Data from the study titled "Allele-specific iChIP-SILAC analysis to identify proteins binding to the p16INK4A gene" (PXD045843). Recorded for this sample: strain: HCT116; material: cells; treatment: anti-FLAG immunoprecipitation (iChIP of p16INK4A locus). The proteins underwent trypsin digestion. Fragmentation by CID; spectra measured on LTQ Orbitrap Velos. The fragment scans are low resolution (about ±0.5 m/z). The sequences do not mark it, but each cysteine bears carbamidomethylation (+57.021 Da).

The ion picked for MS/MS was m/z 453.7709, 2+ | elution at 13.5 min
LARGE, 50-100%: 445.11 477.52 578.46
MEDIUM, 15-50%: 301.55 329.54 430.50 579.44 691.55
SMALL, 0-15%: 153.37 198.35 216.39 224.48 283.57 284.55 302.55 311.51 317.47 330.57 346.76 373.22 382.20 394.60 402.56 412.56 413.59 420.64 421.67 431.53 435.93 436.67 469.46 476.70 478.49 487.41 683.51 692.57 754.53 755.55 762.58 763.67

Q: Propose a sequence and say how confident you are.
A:
  GSAITGPVAK(+6.02): almost certain, 99%

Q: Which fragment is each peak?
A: y1 = 153.37, y2 = 224.48, y4 = 420.64, y5 = 477.52, y6 = 578.46, y7 = 691.55, y8 = 762.58, y8^2 = 382.20, b3 = 216.39, b5 = 430.50, b6 = 487.41, b8 = 683.51, b9 = 754.53, b3-H2O = 198.35, prec-H2O^2 = 445.11, y4 isotope = 421.67, b5 isotope = 431.53, y5 isotope = 478.49, y6 isotope = 579.44, y7 isotope = 692.57, b9 isotope = 755.55, y8 isotope = 763.67

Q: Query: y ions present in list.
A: y1, y2, y4, y5, y6, y7 and y8.

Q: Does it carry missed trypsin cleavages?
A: No missed cleavages.